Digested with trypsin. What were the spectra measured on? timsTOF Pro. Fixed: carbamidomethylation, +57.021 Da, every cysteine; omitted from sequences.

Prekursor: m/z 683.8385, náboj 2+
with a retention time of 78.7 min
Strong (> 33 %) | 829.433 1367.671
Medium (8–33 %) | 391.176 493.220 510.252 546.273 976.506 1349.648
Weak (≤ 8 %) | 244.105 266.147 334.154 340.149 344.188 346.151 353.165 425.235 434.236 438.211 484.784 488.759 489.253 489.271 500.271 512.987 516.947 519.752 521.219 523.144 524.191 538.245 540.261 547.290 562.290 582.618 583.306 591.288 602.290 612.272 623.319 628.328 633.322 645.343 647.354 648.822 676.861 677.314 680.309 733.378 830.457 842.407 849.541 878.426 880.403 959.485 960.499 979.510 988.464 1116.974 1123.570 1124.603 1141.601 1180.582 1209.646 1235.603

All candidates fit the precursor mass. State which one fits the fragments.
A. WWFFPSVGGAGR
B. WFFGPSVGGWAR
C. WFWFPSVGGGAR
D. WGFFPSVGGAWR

D (WGFFPSVGGAWR). Count the b and y ions that match: 1 for A, 8 for B, 2 for C and 13 for D.

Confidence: 0.99
Peaks accounted for:
244.11,b2
391.18,b3
488.76,y9 2+
489.25,y4
510.25,a4
538.25,b4
546.27,y5
562.29,y10 2+
628.33,y6-NH3
645.34,y6
829.43,y8
878.43,b8
959.49,y9-NH3
976.51,y9
988.46,b10-H2O
1123.57,y10
1180.58,y11